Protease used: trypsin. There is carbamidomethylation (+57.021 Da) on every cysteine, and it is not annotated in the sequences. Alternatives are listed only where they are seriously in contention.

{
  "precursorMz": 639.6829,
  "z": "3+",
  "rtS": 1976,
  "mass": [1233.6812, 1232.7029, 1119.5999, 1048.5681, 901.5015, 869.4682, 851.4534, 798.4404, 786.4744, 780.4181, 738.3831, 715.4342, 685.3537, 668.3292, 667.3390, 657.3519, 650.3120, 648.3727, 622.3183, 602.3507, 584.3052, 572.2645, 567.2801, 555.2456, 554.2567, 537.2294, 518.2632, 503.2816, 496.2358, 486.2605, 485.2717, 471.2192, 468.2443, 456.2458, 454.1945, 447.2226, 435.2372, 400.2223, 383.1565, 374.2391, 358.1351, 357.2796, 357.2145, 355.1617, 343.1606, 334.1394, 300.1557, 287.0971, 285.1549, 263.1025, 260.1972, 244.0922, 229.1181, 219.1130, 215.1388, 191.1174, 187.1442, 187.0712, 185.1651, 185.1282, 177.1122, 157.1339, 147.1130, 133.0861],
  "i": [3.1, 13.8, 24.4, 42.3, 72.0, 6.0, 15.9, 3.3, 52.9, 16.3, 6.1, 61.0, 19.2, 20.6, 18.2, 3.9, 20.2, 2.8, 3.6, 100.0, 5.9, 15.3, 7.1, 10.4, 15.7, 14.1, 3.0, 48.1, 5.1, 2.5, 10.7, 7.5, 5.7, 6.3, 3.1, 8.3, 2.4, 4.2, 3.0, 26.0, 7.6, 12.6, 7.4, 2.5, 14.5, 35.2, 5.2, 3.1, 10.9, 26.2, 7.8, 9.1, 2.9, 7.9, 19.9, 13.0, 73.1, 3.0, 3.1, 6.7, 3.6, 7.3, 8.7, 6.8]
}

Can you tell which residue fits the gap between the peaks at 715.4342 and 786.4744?
The separation is 71.0402, consistent with alanine (A) at residue mass 71.0371.

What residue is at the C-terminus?
K, lysine.

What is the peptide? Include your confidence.
TIADNGLLAFDALVENLK (99%)

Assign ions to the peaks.
- 147.1130: y1
- 157.1339: IA-CO internal
- 185.1282: IA internal
- 187.0712: AD internal
- 187.1442: a2
- 191.1174: AF-CO internal
- 215.1388: b2
- 219.1130: AF internal
- 229.1181: VE internal
- 244.0922: EN internal
- 260.1972: y2
- 263.1025: FD internal
- 285.1549: NGL internal
- 287.0971: DNG internal
- 300.1557: IAD internal
- 334.1394: AFD internal
- 343.1606: VEN internal
- 357.2145: y3-NH3
- 358.1351: ADNG internal
- 374.2391: y3
- 447.2226: LAFD internal
- 456.2458: LVEN internal
- 485.2717: y4-H2O
- 486.2605: y4-NH3
- 503.2816: y4
- 554.2567: b6-H2O
- 555.2456: b6-NH3
- 572.2645: b6
- 602.3507: y5
- 657.3519: a7
- 667.3390: b7-H2O
- 668.3292: b7-NH3
- 685.3537: b7
- 715.4342: y6
- 780.4181: b8-H2O
- 786.4744: y7
- 798.4404: b8
- 851.4534: b9-H2O
- 869.4682: b9
- 901.5015: y8
- 1048.5681: y9
- 1119.5999: y10
- 1232.7029: y11

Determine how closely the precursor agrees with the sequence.
Expected m/z 639.6824; deviation +0.7 ppm.

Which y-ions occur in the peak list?
y1, y2, y3, y4, y5, y6, y7, y8, y9, y10 and y11.

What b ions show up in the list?
b2, b6, b7, b8 and b9.